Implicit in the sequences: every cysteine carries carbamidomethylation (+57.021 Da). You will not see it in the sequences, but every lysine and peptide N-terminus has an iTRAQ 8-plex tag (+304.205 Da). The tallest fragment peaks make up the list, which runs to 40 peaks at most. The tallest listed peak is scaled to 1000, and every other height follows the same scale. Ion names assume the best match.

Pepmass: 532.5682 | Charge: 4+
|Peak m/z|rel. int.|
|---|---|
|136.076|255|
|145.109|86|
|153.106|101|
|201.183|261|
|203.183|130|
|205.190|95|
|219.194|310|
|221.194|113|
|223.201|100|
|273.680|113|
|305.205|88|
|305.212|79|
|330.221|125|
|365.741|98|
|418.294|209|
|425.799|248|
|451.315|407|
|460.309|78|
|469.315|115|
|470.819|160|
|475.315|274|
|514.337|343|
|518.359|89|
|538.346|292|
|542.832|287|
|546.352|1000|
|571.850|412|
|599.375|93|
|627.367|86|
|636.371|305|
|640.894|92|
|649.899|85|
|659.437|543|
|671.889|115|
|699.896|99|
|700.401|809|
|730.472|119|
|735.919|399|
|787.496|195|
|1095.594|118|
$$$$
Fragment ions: 136.076 imm Y, 305.212 tag ion, 418.294 b1, 425.799 b2++, 451.315 y1, 460.309 b3-H2O++, 469.315 b3++, 538.346 y2, 542.832 b4++, 599.375 b5++, 640.894 b6-H2O++, 649.899 b6++
Likeliest peptide: LKSM[+15.9949]LTQYSK
Confidence: 0.99
Modifications: oxidation on M4; Formula: C74[13C]21H163N22[15N]3O26S; Matched intensity: 25%; Bond coverage: 8 of 9; Order not shown by the fragments: Q7-Y8

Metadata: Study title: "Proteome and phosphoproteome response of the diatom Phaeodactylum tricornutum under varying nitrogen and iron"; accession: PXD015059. The sample was taken from Phaeodactylum tricornutum. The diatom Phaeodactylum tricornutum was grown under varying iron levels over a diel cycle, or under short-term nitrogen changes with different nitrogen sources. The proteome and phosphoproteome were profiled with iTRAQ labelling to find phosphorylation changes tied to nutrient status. Sample conditions: material: cells; fraction: fraction 1. MS instrument: LTQ Orbitrap Velos.